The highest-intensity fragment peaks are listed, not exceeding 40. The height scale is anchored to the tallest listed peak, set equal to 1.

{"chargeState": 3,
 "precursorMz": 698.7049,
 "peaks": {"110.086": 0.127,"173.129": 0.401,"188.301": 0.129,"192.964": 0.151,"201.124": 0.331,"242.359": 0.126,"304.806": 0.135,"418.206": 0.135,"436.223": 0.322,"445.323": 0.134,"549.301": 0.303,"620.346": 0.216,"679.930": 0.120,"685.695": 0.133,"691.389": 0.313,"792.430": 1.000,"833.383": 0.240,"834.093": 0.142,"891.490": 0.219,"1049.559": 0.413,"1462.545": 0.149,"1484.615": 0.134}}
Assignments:
436.223 y4
549.301 y5 +L
620.346 y6 +A
691.389 y7 +A
792.430 y8 +T
891.490 y9 +V
1049.559 y11 +SA
201.124 b2 +VT
833.383 b8
418.206 y4-H2O
173.129 a2
Proposed peptide: VTLSTESDLVSAVTAALGTMK
Certainty: good
Alternatives: -
Calculated mass: 2093.0926 Da | Share of listed intensity explained: 72% | Species: Bacillus subtilis | Measured neutral mass: 2093.093 Da

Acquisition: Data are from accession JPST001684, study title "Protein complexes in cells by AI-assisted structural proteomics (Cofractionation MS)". The sample was sourced from Bacillus subtilis subsp. subtilis str. 168. The sample: strain: 168. Peptides were produced with trypsin as the protease. Spectra from Q Exactive.